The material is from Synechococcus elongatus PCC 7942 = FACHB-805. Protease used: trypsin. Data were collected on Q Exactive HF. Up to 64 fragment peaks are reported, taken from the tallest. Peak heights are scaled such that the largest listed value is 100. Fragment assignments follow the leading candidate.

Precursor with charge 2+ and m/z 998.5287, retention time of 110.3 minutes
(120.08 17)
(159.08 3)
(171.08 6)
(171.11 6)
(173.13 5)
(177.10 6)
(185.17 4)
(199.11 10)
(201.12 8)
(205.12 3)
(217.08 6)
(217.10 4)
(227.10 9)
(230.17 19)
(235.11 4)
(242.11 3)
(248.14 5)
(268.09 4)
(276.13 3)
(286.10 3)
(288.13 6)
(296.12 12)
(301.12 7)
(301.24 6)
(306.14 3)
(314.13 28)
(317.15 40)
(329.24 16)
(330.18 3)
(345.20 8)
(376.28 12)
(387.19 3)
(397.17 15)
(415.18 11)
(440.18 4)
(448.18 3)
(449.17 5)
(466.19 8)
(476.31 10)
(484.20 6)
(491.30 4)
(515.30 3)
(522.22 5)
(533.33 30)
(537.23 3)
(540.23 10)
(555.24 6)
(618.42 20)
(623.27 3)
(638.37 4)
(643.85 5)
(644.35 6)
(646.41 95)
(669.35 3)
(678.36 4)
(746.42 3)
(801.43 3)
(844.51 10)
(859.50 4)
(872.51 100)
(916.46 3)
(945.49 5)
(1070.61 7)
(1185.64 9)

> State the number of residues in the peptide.
Peptide length = 17 residues.

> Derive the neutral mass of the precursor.
From (m/z − 1.00728) × 2 we get 1995.043 Da.

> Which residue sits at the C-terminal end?
S, that is, serine.

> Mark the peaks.
205.12 is y(2) +VS; 329.24 is b(1) +[TMT6plex]-V; 476.31 is b(2) +F; 533.33 is b(3) +G; 646.41 is b(4) +L; 872.51 is b(6) +PE; 1070.61 is b(8) +PT; 1185.64 is b(9) +D; 301.24 is a(1); 618.42 is a(4); 844.51 is a(6); 159.08 is SA internal; 171.11 is GL internal; 173.13 is SL-CO internal; 199.11 is PT internal; 201.12 is SL internal; 217.08 is TD internal; 217.10 is FS-H2O internal; 227.10 is PE internal; 235.11 is FS internal; 288.13 is SAF-H2O internal; 296.12 is PTD-H2O internal; 306.14 is SAF internal; 314.13 is PTD internal; 415.18 is PTDT internal; 540.23 is PEPTD internal; 120.08 is imm F; 230.17 is intact tag

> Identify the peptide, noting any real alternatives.
* [TMT6plex]-VFGLPEPTDTSAFSLVS [99%]

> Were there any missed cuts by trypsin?
No.

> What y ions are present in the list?
y2.